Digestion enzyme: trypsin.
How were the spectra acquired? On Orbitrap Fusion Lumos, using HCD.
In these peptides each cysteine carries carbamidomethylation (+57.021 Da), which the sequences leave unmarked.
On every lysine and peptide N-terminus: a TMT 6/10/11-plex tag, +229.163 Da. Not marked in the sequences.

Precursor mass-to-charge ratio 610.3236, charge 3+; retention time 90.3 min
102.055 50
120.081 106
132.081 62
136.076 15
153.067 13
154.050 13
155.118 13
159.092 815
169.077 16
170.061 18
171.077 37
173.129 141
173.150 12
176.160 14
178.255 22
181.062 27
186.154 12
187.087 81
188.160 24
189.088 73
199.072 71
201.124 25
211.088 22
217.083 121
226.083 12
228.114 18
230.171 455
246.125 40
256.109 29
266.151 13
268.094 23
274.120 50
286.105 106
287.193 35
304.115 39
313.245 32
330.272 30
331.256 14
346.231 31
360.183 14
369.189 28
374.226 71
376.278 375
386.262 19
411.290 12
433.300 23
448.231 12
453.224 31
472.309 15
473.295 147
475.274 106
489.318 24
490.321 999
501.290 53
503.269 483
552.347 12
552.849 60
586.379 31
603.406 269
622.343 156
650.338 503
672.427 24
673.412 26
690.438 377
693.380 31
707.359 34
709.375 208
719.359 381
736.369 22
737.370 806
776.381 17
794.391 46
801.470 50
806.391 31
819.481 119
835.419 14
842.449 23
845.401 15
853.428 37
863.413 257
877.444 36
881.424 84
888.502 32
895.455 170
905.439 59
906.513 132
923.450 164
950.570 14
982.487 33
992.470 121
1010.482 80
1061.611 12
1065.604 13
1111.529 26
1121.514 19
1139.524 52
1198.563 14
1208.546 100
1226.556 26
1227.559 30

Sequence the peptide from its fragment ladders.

The neutral mass is 1827.949 Da for the 3+ precursor at m/z 610.3236.

y series, reading in from the C-terminus, initial value water plus a proton (19.018):
y1 376.278: +357.260 = K(+229.16)
y2 490.321: +114.043 = N
y3 603.406: +113.085 = L/I
y4 690.438: +87.032 = S
y5 819.481: +129.043 = E
y6 906.513: +87.032 = S
The last y ion falls 922.44 short of MH+, which corresponds to a gap that this step does not resolve

b-ion series, N-terminus onward, starting at 1.007 (a proton):
b1 287.193: +286.186 = G with the terminal +229.16
b2 374.226: +87.033 = S
b3 503.269: +129.043 = E
b4 650.338: +147.069 = F
b5 737.370: +87.032 = S
b6 923.450: +186.080 = W
b7 1010.482: +87.032 = S
b8 1139.524: +129.042 = E
b9 1226.556: +87.032 = S
From the last b ion to the whole peptide (MH+ - H2O): 584.39 = a gap that this step does not resolve

Assigned peptide GSEFSWSESLNK, theoretical mass 1827.941 Da. These steps cannot tell L from I.

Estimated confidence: secure, 99%
Fragment ions: 376.28: y1, 490.32: y2, 603.41: y3, 690.44: y4, 819.48: y5, 906.51: y6, 287.19: b1, 374.23: b2, 503.27: b3, 650.34: b4, 737.37: b5, 923.45: b6, 1010.48: b7, 1139.52: b8, 1226.56: b9, 472.31: y2-H2O, 473.30: y2-NH3, 586.38: y3-NH3, 672.43: y4-H2O, 673.41: y4-NH3, 801.47: y5-H2O, 888.50: y6-H2O, 719.36: b5-H2O, 905.44: b6-H2O, 992.47: b7-H2O, 1121.51: b8-H2O, 1208.55: b9-H2O, 346.23: a2, 475.27: a3, 622.34: a4, 709.38: a5, 895.46: a6, 982.49: a7, 1111.53: a8, 1198.56: a9, 173.13: internal-SL-CO, 189.09: internal-SE-CO, 199.07: internal-SE-H2O, 201.12: internal-SL, 217.08: internal-SE, 246.13: internal-SW-CO, 256.11: internal-SW-H2O, 274.12: internal-SW, 286.11: internal-SES-H2O, 304.12: internal-SES, 102.06: imm E, 120.08: imm F, 159.09: imm W, 230.17: cleaved tag, 1227.56: b9 13C